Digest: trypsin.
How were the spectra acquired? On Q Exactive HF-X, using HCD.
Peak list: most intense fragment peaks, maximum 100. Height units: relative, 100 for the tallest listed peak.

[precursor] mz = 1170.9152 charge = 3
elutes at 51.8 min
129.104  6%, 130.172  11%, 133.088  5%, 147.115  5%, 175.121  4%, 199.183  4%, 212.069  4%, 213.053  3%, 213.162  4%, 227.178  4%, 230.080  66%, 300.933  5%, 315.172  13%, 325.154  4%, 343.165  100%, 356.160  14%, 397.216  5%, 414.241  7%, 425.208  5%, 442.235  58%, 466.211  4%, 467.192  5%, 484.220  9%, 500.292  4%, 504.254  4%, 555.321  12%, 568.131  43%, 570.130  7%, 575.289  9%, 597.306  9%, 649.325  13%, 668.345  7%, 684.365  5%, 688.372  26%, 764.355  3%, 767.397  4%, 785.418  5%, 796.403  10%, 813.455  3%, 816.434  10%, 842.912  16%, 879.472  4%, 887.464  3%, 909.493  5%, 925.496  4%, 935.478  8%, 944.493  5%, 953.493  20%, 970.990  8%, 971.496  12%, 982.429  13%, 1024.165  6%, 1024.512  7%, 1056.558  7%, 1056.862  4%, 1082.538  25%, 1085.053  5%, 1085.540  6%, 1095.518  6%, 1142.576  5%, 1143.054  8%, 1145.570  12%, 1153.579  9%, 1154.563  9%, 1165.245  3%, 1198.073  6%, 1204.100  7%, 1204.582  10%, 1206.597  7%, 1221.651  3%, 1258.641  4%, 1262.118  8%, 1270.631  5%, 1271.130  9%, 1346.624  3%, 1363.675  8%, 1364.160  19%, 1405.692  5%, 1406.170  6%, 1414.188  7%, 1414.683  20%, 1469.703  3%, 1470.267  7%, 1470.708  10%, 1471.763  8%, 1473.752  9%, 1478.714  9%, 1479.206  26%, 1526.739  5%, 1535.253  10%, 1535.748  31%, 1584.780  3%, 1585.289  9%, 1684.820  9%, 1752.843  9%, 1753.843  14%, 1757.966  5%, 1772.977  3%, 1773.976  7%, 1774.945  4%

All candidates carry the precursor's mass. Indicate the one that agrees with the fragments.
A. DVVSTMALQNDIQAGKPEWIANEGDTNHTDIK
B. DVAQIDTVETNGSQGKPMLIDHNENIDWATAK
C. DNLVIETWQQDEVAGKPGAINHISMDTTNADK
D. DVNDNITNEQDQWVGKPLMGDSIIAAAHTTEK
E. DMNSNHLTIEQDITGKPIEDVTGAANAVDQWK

Option C.

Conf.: 99%
Annotated peaks:
y1 147.12
y6 649.33
y7 764.36
y9 982.43
y10 1095.52
y12 1346.62
y16 1684.82
y16^2 842.91
y18^2 935.48
y19^2 970.99
y21^2 1085.05
y22^2 1142.58
y23^2 1206.60
y24^2 1270.63
y25^2 1363.68
y26^2 1414.19
y27^2 1478.71
y28^2 1535.25
y29^2 1584.78
y29^3 1056.86
b2 230.08
b3 343.17
b4 442.24
b5 555.32
b6 684.37
b7 785.42
b8 971.50
y1-18 129.10
y23-17^2 1198.07
y24-17^2 1262.12
y26-17^2 1405.69
y27-18^2 1469.70
y28-17^2 1526.74
b2-18 212.07
b2-17 213.05
b3-18 325.15
b4-17 425.21
b7-18 767.40
b8-18 953.49
b9-17 1082.54
a3 315.17
a4 414.24
prec-17^3 1165.25
internal LV 213.16
y24^2+i 1271.13
y26^2+i 1414.68
y27^2+i 1479.21
y28^2+i 1535.75
y29^2+i 1585.29